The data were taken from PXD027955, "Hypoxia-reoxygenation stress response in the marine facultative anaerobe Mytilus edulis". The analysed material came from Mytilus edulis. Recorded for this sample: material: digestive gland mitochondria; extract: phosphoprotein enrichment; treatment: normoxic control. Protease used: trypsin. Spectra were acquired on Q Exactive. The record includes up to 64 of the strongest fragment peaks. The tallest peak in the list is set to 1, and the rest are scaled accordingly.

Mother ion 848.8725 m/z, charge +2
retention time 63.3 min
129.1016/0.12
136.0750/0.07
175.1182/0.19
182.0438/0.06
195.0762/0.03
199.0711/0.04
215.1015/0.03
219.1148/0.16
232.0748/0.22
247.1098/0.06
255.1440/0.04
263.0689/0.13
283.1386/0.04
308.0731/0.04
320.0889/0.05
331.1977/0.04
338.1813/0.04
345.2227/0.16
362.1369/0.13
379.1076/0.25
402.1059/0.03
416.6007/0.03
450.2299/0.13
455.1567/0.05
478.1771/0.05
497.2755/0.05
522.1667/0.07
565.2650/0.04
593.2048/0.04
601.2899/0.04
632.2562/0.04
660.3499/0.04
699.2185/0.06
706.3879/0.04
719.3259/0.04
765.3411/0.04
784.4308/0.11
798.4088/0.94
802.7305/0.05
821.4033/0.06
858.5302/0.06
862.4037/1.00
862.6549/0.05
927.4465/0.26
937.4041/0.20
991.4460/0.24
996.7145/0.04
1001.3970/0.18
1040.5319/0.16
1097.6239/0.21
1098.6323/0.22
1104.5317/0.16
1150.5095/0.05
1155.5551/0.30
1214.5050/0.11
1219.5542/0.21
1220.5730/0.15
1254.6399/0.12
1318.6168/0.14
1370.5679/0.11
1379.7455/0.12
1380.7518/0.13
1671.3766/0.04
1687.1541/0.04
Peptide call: AC[+57.0215]M[+15.9949]VDLEPGTM[+15.9949]DAVR
How sure: 99%
Mods: carbamidomethylation on C2, oxidation on M3 and oxidation on M11
Calculated monoisotopic mass: 1695.7266 Da
Precursor mass error: +2.2 ppm
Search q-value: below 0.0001
Source protein: Tubulin beta chain (MEDL_33024, A0A8S3SMX0)
Precursor neutral mass: 1695.730 Da
Stretches of unproven order: A1-C2, P8-D12, A13-V14
Labelled peaks:
175.1182,y1+
345.2227,y3+
862.4037,y8+
991.4460,y9+
1104.5317,y10+
1219.5542,y11+
1318.6168,y12+
232.0748,b2+
379.1076,b3+
478.1771,b4+
593.2048,b5+
798.4088,y8-CH4SO+
927.4465,y9-CH4SO+
1040.5319,y10-CH4SO+
1155.5551,y11-CH4SO+
362.1369,int M[+15.9949]VD
522.1667,int C[+57.0215]M[+15.9949]VD